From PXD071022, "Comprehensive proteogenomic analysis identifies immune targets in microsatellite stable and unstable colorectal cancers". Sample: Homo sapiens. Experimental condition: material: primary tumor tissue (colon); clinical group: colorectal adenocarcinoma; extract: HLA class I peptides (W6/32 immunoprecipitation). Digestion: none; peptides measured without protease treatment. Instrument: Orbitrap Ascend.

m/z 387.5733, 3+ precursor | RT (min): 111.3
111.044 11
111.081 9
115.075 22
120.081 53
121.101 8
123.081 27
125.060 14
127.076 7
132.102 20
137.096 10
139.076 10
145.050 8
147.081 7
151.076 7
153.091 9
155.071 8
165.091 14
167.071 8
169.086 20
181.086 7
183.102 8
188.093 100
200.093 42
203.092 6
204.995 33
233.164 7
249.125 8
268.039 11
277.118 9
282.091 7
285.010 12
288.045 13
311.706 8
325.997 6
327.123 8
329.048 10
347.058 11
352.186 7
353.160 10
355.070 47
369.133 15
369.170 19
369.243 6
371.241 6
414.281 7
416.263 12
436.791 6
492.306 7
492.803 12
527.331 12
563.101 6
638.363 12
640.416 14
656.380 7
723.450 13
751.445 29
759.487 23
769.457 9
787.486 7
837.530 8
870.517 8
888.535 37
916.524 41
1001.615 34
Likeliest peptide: ERLKLFEIL [good]
Mods: none
Formula: C55H93N13O14
Calculated mass: 1159.6965 Da
Precursor error: +1.4 ppm
Explained intensity: 22%
Bond coverage: 5 of 8
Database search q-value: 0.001
Protein: Threonine--tRNA ligase 2, cytoplasmic (TARS3, A2RTX5)
Taxon: Homo sapiens
Stretches of unproven order: E1-K4
Matched peaks:
132.102 → y(1)
527.331 → b(4)
640.416 → b(5)
787.486 → b(6)
916.524 → b(7)
311.706 → b(5)-H2O 2+
371.241 → a(3)
759.487 → a(6)
888.535 → a(7)
120.081 → immonium F